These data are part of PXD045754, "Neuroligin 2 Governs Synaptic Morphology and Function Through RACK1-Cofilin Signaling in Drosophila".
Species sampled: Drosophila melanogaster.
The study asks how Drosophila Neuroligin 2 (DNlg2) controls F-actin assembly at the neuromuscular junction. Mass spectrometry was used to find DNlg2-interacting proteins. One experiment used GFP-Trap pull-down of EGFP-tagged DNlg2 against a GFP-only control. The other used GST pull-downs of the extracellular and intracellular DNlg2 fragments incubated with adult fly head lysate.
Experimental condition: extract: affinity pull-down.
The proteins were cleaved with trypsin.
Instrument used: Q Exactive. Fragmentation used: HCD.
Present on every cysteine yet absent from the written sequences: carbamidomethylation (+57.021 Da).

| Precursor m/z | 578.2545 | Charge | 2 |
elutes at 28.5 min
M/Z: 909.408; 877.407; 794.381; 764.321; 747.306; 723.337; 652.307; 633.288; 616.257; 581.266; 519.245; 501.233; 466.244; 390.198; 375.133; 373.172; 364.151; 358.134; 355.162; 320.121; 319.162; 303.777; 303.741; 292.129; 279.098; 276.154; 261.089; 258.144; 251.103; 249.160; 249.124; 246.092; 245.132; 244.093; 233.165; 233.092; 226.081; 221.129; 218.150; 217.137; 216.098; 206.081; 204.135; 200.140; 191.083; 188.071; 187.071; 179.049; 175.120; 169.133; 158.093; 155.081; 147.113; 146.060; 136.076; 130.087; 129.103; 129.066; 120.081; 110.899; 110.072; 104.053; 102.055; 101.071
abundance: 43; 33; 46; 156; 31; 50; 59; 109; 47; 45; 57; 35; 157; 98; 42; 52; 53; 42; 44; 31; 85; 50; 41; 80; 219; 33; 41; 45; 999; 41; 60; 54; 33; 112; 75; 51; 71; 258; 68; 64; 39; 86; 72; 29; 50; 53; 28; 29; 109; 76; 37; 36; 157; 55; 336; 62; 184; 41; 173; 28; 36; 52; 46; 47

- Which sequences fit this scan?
  DYIMNENEK
Conf.: 99%

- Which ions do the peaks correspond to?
  147.113 -> y1 | 276.154 -> y2 | 390.198 -> y3 | 519.245 -> y4 | 633.288 -> y5 | 764.321 -> y6 | 877.407 -> y7 | 279.098 -> b2 | 129.103 -> y1-H2O | 130.087 -> y1-NH3 | 258.144 -> y2-H2O | 373.172 -> y3-NH3 | 501.233 -> y4-H2O | 616.257 -> y5-NH3 | 747.306 -> y6-NH3 | 261.089 -> b2-H2O | 251.103 -> a2 | 216.098 -> int(NE-CO) | 217.137 -> int(IM-CO) | 226.081 -> int(NE-H2O) | 244.093 -> int(NE) | 245.132 -> int(IM) | 246.092 -> int(MN) | 358.134 -> int(NEN) | 375.133 -> int(MNE) | 102.055 -> imm. E | 104.053 -> imm. M | 136.076 -> imm. Y

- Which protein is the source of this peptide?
  FI02066p (Pk92B-RC, B9EQQ2), residues 1006 to 1014 (other genes whose proteins hold it: 2).